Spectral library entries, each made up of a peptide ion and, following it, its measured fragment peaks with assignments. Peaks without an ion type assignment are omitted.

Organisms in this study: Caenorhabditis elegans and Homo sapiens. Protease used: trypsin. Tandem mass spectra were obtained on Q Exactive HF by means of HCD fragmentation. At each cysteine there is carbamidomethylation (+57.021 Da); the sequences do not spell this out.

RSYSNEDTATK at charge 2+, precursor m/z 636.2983
88.040	10 imm D
101.108	8 imm K
102.055	10 imm E
112.087	6 imm R-NH3
129.102	84 y1-H2O
130.086	53 y1-NH3
136.076	6 imm Y
145.097	7 int(TA-CO)
147.113	99 y1
173.093	13 int(TA)
230.150	26 y2-H2O
248.161	100 y2
301.187	6 y3-H2O
319.198	22 y3
369.164	7 b6^2
402.233	7 y4-H2O
407.201	14 b3
418.166	7 b7-NH3^2
420.246	37 y4
426.677	8 b7^2
468.196	12 b8-H2O^2
477.202	18 b8^2
494.236	7 b4
535.270	7 y5
608.278	15 b5
627.292	42 precursor-H2O^2
709.328	8 a6
737.322	20 b6
835.326	11 b7-NH3
852.350	87 b7
925.406	6 a8
935.382	18 b8-H2O
953.397	33 b8
996.438	35 a9
1024.433	42 b9
1097.483	13 y10-H2O
1107.469	11 b10-H2O
1125.485	17 b10
Assignment confidence: confident

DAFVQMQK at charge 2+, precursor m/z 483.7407
72.081	39 imm V
84.045	10 imm Q-NH3
84.081	16 imm K-NH3
88.040	9 a1
101.072	13 imm Q
120.081	100 imm F
129.102	25 y1-H2O
130.087	13 y1-NH3
147.113	31 y1
159.077	56 a2
187.071	32 b2
257.161	6 y2-H2O
258.146	13 y2-NH3
275.170	8 y2
334.139	7 b3
375.202	10 int(FVQ)
406.213	12 y3
534.272	12 y4
633.340	16 y5
780.408	6 y6
Assignment confidence: confident

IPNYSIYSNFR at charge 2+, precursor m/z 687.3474
120.081	100 imm F
136.076	92 imm Y
175.119	40 y1
183.149	41 a2
211.145	21 b2
375.168	24 int(PNY)
462.199	11 int(PNYS)
523.264	22 y4
630.803	18 y10^2
799.414	36 y6
886.445	81 y7
1049.506	61 y8
1163.549	64 y9
1260.606	13 y10
Assignment confidence: confident

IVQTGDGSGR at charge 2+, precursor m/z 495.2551
72.081	47 imm V
74.061	12 imm T
84.045	19 imm Q-NH3
86.097	100 imm L/I
101.071	35 imm Q
112.087	16 imm R-NH3
131.082	7 int(TG-CO)
158.092	9 y1-NH3
159.077	8 int(TG)
175.119	54 y1
185.165	84 a2
212.103	6 int(QT-H2O)
213.160	24 b2
228.135	7 int(VQ)
230.113	6 int(QT)
232.140	8 y2
376.194	50 y4
380.172	32 y8-H2O^2
491.221	7 y5
548.243	28 y6
649.290	41 y7
759.336	11 y8-H2O
760.320	17 y8-NH3
777.350	33 y8
876.419	7 y9
Assignment confidence: confident

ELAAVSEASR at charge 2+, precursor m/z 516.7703
72.081	32 imm V
84.045	24 imm E-H2O
86.097	97 imm L/I
102.056	25 a1
175.119	39 y1
215.139	100 a2
225.125	14 b2-H2O
243.135	31 b2
296.160	52 b3-H2O
333.188	21 y3
367.197	18 b4-H2O
549.262	95 y5
648.333	44 y6
719.370	44 y7
790.407	64 y8
Assignment confidence: confident

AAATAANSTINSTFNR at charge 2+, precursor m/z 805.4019
115.087	22 a2
120.081	49 imm F
143.081	59 b2
175.119	65 y1
214.119	53 b3
226.118	60 int(AAT-H2O)
244.129	30 int(AAT)
297.156	62 b4-H2O
315.165	46 b4
368.194	50 b5-H2O
386.204	25 b5
537.280	17 y4
624.312	26 y5
738.355	45 y6
851.437	33 y7
1039.519	67 y9
1136.540	19 y10-NH3
1153.559	100 y10
1207.573	24 y11-NH3
1224.598	81 y11
1295.646	46 y12
Assignment confidence: confident